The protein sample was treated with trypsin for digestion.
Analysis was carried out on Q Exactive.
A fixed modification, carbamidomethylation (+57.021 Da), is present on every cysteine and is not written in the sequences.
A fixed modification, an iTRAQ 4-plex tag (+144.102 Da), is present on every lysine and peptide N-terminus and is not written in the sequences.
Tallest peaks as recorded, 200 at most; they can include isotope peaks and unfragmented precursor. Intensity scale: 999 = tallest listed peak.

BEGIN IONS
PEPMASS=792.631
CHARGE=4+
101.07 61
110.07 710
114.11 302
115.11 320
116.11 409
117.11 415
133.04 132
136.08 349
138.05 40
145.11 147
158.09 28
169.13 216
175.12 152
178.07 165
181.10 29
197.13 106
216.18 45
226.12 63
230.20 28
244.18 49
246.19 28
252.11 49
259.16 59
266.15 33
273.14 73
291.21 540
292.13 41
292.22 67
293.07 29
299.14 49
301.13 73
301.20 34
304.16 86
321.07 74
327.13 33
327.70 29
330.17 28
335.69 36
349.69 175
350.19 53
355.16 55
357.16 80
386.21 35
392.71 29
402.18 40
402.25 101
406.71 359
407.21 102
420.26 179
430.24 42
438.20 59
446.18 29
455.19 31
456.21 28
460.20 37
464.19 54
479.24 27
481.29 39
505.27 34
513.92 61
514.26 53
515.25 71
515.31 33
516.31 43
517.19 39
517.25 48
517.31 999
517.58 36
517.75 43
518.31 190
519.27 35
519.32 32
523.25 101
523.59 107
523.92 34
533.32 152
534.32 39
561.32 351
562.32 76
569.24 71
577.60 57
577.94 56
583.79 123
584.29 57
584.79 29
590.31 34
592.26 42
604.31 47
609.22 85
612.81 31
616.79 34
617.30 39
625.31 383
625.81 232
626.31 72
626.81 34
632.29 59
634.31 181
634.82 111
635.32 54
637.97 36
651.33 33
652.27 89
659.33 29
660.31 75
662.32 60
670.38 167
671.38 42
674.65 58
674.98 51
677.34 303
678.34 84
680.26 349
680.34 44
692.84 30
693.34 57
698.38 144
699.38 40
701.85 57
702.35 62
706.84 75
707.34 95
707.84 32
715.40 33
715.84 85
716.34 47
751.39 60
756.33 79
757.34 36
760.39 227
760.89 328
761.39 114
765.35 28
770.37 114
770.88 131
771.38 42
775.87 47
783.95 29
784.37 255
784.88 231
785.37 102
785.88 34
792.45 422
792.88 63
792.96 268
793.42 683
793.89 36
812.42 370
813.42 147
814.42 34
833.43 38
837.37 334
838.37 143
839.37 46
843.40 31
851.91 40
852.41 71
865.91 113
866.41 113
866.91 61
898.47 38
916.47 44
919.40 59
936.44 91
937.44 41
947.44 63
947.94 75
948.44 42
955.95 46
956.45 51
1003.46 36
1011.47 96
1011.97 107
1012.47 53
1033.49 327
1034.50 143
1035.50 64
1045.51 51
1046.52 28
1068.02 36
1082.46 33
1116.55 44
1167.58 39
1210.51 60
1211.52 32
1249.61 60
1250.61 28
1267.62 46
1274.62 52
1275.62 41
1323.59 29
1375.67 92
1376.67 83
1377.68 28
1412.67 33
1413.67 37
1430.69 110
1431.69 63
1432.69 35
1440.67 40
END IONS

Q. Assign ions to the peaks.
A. 291.21: y1 +K, 420.26: y2 +E, 517.31: y3 +P, 259.16: y3^2+, 677.34: y4 +C, 837.37: y5 +C, 936.44: y6 +V, 1033.49: y7 +P, 517.25: y7^2+, 244.18: b1 +V, 301.20: b2 +G, 561.32: b4 +PY, 698.38: b5 +H, 349.69: b5^2+, 812.42: b6 +N, 406.71: b6^2+, 519.27: b8^2+ +PQ, 583.79: b9^2+ +E, 1267.62: b10 +T, 634.31: b10^2+, 1430.69: b11 +Y, 715.84: b11^2+, 784.37: b12^2+ +H, 523.25: b12^3+, 865.91: b13^2+ +Y, 577.60: b13^3+, 947.44: b14^2+ +Y, 1011.47: b15^2+ +Q, 674.65: b15^3+, 1068.02: b16^2+ +L, 402.25: y2-H2O, 659.33: y4-H2O, 660.31: y4-NH3, 330.17: y4-H2O^2+, 1249.61: b10-H2O, 625.31: b10-H2O^2+, 1412.67: b11-H2O, 1413.67: b11-NH3, 706.84: b11-H2O^2+, 775.87: b12-NH3^2+, 216.18: a1, 533.32: a4, 670.38: a5, 169.13: int PV-CO, 197.13: int PV, 226.12: int PQ, 252.11: int HN, 273.14: int YH-CO, 292.13: int YQ, 293.07: int CC-CO, 299.14: int YY-CO, 301.13: int YH, 321.07: int CC, 327.13: int YY, 355.16: int PQE, 357.16: int PVC, 402.18: int TYH, 455.19: int YYQ, 456.21: int PQET, 464.19: int YHY, 517.19: int PVCC, 756.33: int PQETYH, 101.07: imm(Q), 110.07: imm(H), 133.04: imm(C(cam)), 136.08: imm(Y), 145.11: tag ion, 114.11: reporter, 115.11: reporter, 116.11: reporter, 117.11: reporter, 292.22: y1 M+1, 350.19: b5^2+ M+1, 407.21: b6^2+ M+1, 517.75: y7^2+ M+1, 518.31: y3 M+1, 519.32: y3 M+2, 523.59: b12^3+ M+1, 523.92: b12^3+ M+2, 534.32: a4 M+1, 562.32: b4 M+1, 577.94: b13^3+ M+1, 584.29: b9^2+ M+1, 584.79: b9^2+ M+2, 625.81: b10-H2O^2+ M+1, 626.31: b10-H2O^2+ M+2, 626.81: b10-H2O^2+ M+3, 634.82: b10^2+ M+1, 635.32: b10^2+ M+2, 671.38: a5 M+1, 674.98: b15^3+ M+1, 678.34: y4 M+1, 699.38: b5 M+1, 707.34: b11-H2O^2+ M+1, 707.84: b11-H2O^2+ M+2, 716.34: b11^2+ M+1, 757.34: int PQETYH M+1, 784.88: b12^2+ M+1, 785.37: b12^2+ M+2, 813.42: b6 M+1, 814.42: b6 M+2, 838.37: y5 M+1, 839.37: y5 M+2, 866.41: b13^2+ M+1, 866.91: b13^2+ M+2, 937.44: y6 M+1, 947.94: b14^2+ M+1, 948.44: b14^2+ M+2, 1011.97: b15^2+ M+1, 1012.47: b15^2+ M+2, 1034.50: y7 M+1, 1035.50: y7 M+2, 1250.61: b10-H2O M+1, 1431.69: b11 M+1, 1432.69: b11 M+2

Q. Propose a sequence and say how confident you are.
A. VGPYHNPQETYHYYQLPVCCPEK [99%]

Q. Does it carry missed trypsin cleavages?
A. No, none.

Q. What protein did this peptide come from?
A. Transmembrane 9 superfamily member 1 (Tm9sf1, Q9DBU0), residues 49 to 71.